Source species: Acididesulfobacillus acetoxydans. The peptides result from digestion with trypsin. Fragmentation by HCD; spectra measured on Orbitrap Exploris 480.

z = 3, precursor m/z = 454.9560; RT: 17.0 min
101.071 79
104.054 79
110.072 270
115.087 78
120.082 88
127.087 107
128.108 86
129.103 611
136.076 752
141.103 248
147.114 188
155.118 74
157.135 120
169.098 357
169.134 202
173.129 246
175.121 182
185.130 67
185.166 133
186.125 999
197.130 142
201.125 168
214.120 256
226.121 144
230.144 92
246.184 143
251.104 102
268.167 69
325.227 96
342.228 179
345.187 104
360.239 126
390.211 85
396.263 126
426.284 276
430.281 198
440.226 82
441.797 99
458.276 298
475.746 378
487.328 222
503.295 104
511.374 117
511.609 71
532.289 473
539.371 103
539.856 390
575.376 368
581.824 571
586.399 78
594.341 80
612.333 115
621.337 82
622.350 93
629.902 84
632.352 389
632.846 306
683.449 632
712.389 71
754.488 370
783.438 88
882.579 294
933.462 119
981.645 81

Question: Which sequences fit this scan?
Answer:
* NVAPVKAPVLQVK - 0.99

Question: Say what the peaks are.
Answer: 101.07: immonium Q, 129.10: y(1)-H2O+, 147.11: y(1)+, 186.13: a(2)+, 214.12: b(2)+, 246.18: y(2)+, 268.17: int. VAP, 325.23: int. PVK, 342.23: y(6)++, 360.24: y(10)+++, 396.26: int. APVK, 441.80: y(8)++, 487.33: y(4)+, 539.86: y(10)++, 575.38: y(11)++, 586.40: y(5)+, 683.45: y(6)+, 754.49: y(7)+, 882.58: y(8)+, 981.65: y(9)+